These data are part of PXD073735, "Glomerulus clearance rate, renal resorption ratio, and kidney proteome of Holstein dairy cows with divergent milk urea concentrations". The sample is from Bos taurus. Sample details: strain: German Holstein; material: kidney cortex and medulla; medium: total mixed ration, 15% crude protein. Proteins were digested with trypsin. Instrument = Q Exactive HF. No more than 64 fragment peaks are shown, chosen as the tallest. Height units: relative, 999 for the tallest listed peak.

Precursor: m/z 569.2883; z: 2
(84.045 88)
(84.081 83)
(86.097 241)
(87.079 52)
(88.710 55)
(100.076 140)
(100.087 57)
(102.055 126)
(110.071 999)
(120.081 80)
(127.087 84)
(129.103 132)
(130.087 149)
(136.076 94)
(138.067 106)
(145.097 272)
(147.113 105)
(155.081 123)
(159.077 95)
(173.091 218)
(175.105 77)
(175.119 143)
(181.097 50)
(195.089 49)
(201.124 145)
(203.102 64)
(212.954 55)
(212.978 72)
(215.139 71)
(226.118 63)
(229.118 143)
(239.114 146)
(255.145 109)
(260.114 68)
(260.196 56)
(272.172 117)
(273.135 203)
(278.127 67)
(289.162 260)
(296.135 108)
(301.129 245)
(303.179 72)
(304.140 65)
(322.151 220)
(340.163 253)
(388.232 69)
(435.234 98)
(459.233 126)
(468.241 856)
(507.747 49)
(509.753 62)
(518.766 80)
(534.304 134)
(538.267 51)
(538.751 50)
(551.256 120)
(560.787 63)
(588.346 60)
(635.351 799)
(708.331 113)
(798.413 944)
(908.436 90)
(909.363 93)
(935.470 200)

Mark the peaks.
[(175.12, "y1"), (272.17, "y2"), (435.23, "y3"), (534.30, "y4"), (635.35, "y5"), (798.41, "y6"), (935.47, "y7"), (468.24, "y7^2+"), (518.77, "y8^2+"), (203.10, "b2"), (340.16, "b3"), (255.15, "y2-NH3"), (459.23, "y7-H2O^2+"), (509.75, "y8-H2O^2+"), (322.15, "b3-H2O"), (175.11, "a2"), (201.12, "internal-TV"), (239.11, "internal-TH"), (273.14, "internal-HY-CO"), (301.13, "internal-HY"), (110.07, "imm. H"), (136.08, "imm. Y")]

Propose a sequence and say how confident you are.
TTHYTVYPR, high

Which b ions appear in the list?
b2 and b3.

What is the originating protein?
Electron transfer flavoprotein-ubiquinone oxidoreductase, mitochondrial (ETFDH, Q2KIG0), residues 43 to 51.